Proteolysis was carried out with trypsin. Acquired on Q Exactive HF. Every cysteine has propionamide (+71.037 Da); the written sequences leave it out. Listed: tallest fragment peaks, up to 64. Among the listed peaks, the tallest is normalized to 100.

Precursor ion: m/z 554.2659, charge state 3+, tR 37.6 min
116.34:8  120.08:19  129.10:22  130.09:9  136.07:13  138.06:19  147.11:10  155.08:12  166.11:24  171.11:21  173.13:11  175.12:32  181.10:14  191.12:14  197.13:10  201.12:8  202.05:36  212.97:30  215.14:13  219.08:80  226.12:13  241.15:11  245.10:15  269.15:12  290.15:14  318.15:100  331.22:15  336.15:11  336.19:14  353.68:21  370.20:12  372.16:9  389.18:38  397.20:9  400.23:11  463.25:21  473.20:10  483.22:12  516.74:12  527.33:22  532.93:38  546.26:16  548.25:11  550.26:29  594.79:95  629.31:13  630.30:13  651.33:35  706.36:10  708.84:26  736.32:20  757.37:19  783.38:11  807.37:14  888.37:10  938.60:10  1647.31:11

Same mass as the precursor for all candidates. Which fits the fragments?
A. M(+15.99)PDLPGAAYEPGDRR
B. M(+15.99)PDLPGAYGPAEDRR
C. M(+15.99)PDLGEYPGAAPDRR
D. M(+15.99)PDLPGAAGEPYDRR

It's D: M(+15.99)PDLPGAAGEPYDRR.

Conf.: 90%
Peaks accounted for: 175.12 = y1, 331.22 = y2, 166.11 = y2^2, 706.36 = y5, 353.68 = y5^2, 546.26 = y10^2, 594.79 = y11^2, 651.33 = y12^2, 708.84 = y13^2, 757.37 = y14^2, 245.10 = b2, 473.20 = b4, 181.10 = b2-CH4SO, 532.93 = precursor-CH4SO^3, 548.25 = precursor-H2O^3, 226.12 = int. PGA, 136.07 = imm(Y)